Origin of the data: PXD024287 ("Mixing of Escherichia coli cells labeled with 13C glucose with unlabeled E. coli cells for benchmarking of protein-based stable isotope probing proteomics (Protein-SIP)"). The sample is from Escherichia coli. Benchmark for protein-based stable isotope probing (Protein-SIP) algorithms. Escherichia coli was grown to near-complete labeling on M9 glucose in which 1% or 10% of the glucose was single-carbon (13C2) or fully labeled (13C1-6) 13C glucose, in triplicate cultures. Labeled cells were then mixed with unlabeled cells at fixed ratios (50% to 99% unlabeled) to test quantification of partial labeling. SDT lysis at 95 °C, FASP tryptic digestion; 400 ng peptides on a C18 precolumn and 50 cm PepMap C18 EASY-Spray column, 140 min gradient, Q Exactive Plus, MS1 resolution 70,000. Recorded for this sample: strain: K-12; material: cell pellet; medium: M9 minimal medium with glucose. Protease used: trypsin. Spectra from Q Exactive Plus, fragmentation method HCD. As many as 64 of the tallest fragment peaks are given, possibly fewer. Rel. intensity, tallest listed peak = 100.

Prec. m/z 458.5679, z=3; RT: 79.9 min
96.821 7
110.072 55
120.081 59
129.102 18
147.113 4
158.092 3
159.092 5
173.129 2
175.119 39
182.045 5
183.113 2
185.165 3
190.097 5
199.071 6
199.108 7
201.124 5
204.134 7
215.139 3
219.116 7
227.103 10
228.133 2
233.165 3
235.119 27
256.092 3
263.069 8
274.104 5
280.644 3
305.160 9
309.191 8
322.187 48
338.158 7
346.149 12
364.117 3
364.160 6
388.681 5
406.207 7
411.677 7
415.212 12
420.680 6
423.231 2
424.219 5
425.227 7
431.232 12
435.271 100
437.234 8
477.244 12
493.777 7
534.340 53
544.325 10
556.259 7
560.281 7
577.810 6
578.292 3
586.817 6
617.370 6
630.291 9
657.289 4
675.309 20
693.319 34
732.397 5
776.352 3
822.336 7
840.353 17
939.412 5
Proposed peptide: HPELTDM[Oxidation]VIFR
Estimated probability: 0.99
Chemical formula: C61H96N16O18S
Theoretical neutral mass: 1372.6809 Da
Share of listed intensity explained: 75%
Organism: Escherichia coli
Order not shown by the fragments: H1-P2
Peak assignments:
mz,ion
110.072,H immonium
120.081,F immonium
158.092,y1-NH3+
175.119,y1+
199.108,internal PE-CO
215.139,internal LT
227.103,internal PE
235.119,b2+
263.069,internal DM[Oxidation]
280.644,b5-H2O++
305.160,y2-NH3+
322.187,y2+
338.158,b6-H2O++
346.149,b3-H2O+
364.117,internal TDM[Oxidation]
364.160,b3+
411.677,b7-H2O++
420.680,b7++
435.271,y3+
437.234,precursor-CH4SO+++
477.244,b4+
534.340,y4+
556.259,internal PELTD
560.281,b5-H2O+
578.292,b5+
675.309,b6-H2O+
693.319,b6+
732.397,y6-CH4SO+
776.352,b7-CH4SO+
822.336,b7-H2O+
840.353,b7+